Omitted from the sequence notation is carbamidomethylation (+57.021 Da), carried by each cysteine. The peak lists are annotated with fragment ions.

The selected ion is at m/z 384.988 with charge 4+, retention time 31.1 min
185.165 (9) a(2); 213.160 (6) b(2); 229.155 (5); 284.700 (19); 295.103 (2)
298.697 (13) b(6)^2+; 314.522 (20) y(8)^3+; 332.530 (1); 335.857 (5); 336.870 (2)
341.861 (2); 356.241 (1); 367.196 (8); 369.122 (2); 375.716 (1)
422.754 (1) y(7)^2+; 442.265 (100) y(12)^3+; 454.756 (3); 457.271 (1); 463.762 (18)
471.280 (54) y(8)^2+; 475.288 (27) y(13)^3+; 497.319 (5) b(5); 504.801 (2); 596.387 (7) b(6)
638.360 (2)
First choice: LVARGVPADRITRL
ID confidence: 90%
PTMs: none
Calculated mass: 1535.9260 Da
Bonds covered: 5 of 13
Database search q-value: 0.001
Source protein: Uncharacterized protein (CHLRE_12g546600v5, A8IYA1)
Protein positions: 297-310
Organism: Chlamydomonas reinhardtii
Measured neutral mass: 1535.923 Da
Residues whose order the peaks leave open: A3-G5, A8-L14

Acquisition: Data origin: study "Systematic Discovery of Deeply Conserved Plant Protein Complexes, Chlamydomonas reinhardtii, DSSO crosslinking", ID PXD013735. The sample analysed here came from Chlamydomonas reinhardtii. Digestion of the proteins employed chymotrypsin. Spectra were recorded on Orbitrap Fusion Lumos using CID fragmentation.